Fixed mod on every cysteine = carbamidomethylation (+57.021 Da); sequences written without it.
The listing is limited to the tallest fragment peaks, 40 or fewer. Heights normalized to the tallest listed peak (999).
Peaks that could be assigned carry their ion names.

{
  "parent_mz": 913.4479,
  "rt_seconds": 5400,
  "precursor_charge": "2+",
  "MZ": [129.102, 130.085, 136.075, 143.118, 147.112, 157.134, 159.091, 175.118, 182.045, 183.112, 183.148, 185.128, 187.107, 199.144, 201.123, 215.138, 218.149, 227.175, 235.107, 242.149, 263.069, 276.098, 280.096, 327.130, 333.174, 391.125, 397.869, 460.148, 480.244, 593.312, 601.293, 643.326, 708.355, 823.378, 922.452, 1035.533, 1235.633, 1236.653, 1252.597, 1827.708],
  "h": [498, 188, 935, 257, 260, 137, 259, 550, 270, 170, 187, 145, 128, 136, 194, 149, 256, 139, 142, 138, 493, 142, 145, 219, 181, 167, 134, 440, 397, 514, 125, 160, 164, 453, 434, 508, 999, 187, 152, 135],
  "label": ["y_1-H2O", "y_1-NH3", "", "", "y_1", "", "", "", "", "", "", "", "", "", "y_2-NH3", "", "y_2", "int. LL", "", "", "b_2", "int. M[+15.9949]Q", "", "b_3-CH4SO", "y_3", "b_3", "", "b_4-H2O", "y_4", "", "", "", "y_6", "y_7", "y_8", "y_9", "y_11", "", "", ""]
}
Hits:
1. DM[+15.9949]QSISLLVDDLFDAK, probability 0.99
Modified residues: oxidation on M2
Chemical formula: C79H128N18O29S
Error: -0.2 ppm
Share of listed intensity explained: 54%
Backbone bonds with an ion: 11 of 15
Protein match: VWFA domain-containing protein (PHATRDRAFT_54892, B7G6X2)
Organism: Phaeodactylum tricornutum
Residues whose order the peaks leave open: D1-M2, S4-I5, S6-L7, D11-L12

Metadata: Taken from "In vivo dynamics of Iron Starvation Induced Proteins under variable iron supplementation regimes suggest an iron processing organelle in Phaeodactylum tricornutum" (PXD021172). Source species: Phaeodactylum tricornutum. Conditions of this sample: material: cells. Protease for the digest: trypsin. Acquisition instrument: Q Exactive Plus.